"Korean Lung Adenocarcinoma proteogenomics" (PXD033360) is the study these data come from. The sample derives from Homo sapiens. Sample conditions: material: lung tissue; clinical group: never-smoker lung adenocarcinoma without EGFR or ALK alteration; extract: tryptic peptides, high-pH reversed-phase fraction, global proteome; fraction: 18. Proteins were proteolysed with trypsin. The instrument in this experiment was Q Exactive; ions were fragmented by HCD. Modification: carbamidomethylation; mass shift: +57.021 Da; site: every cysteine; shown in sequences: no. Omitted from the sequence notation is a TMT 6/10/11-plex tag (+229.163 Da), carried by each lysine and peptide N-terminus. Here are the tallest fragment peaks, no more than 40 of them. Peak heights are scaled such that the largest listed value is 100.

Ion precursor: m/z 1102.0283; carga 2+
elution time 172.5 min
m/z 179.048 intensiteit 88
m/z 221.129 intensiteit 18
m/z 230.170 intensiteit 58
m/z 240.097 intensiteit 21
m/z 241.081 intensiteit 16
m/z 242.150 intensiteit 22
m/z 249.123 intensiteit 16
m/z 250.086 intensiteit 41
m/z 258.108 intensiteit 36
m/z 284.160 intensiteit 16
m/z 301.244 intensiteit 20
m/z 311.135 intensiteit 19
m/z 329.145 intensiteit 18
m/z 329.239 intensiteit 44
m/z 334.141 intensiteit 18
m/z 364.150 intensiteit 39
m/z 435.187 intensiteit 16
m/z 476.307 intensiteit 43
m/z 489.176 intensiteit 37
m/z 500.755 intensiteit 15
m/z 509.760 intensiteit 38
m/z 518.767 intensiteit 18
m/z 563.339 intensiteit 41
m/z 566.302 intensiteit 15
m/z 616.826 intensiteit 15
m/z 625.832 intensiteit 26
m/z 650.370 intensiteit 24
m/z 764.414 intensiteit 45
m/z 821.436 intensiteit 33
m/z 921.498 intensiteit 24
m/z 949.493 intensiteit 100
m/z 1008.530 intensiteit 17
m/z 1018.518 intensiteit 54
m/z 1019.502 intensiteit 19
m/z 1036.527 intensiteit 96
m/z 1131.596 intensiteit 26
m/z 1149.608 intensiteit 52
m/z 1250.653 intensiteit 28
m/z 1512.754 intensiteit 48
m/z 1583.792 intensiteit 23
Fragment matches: 179.05 [y1], 250.09 [y2], 329.24 [b1], 476.31 [b2], 563.34 [b3], 650.37 [b4], 764.41 [b5], 821.44 [b6], 949.49 [b7], 1036.53 [b8], 1149.61 [b9], 1250.65 [b10], 1512.75 [b12], 1583.79 [b13], 489.18 [y4-H2O], 1018.52 [b8-H2O], 1019.50 [b8-NH3], 1131.60 [b9-H2O], 301.24 [a1], 921.50 [a7], 1008.53 [a8], 221.13 [internal TF-CO], 240.10 [internal QE-H2O], 242.15 [internal IQ], 249.12 [internal TF], 258.11 [internal QE], 311.14 [internal QEA-H2O], 329.15 [internal QEA], 334.14 [internal FDA], 364.15 [internal TFD], 435.19 [internal TFDA], 230.17 [whole tag]
Leading candidate: VFSSNGQSITFDAIQEAC
Match confidence: 0.99
Modifications: only the fixed ones | Elemental formula: C92[13C]4H148N23[15N]O33S | Bonds covered: 14 of 17 | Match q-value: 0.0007 | Measured neutral mass: 2202.042 Da | Cleavage: one end was not made by the enzyme | Stretches of unproven order: F11-D12, I14-E16